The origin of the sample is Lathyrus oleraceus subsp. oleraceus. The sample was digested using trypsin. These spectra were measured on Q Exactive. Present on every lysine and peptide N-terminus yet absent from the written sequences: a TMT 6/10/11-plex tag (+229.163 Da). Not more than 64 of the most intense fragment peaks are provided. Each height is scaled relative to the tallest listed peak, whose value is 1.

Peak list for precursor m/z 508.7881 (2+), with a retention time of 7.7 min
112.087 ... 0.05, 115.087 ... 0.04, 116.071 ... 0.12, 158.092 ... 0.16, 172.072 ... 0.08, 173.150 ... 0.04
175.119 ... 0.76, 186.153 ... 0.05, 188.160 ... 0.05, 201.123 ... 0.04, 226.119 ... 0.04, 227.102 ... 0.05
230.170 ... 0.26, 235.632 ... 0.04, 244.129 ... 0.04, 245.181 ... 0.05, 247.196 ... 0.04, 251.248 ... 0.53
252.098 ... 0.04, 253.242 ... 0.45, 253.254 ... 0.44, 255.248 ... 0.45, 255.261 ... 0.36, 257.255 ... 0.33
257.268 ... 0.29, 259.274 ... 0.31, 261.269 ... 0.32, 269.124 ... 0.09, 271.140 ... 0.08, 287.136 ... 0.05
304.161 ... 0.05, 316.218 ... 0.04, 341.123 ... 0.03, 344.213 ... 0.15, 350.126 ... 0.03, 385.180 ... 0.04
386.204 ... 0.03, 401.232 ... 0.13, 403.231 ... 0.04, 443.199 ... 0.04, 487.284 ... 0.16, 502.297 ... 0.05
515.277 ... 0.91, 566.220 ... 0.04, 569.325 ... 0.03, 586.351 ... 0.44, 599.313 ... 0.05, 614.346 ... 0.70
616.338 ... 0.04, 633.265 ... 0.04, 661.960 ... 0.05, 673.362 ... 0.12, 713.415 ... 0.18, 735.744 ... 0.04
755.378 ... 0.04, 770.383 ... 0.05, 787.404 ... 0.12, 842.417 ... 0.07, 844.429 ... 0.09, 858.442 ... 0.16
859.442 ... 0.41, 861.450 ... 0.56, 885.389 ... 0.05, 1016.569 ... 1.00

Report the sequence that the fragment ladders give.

The 2+ precursor ion, m/z 508.7881, has neutral mass 1015.562 Da.

From the C-terminus, the y series, with water plus one proton (19.018) as its origin:
y1 175.119: +156.101 = R
y2 304.161: +129.042 = E
y3 403.231: +99.070 = V
y4 502.297: +99.066 = V
y5 616.338: +114.041 = N
y6 673.362: +57.024 = G
Going from the last y ion to the whole peptide (MH+): 343.21 = N with the terminal +229.16

b ions read from the N-terminal end; the starting point is a proton (1.007):
b1 344.213: +343.206 = N with the terminal +229.16
b2 401.232: +57.019 = G
b3 515.277: +114.045 = N
b4 614.346: +99.069 = V
b5 713.415: +99.069 = V
From the end of the b ladder to the whole peptide (MH+, less water): 285.14 = perhaps E + R, or V + W (order unknown)

Spectrum assigned to NGNVVER (calc. 1015.561 Da).

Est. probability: 0.99
Peak annotations:
112.087	imm. R-NH3
158.092	y1-NH3
175.119	y1
230.170	tag ion
271.140	internal GNV
287.136	y2-NH3
304.161	y2
316.218	a1
344.213	b1
386.204	y3-NH3
401.232	b2
403.231	y3
487.284	a3
502.297	y4
515.277	b3
586.351	a4
599.313	y5-NH3
614.346	b4
616.338	y5
673.362	y6
713.415	b5
1016.569	parent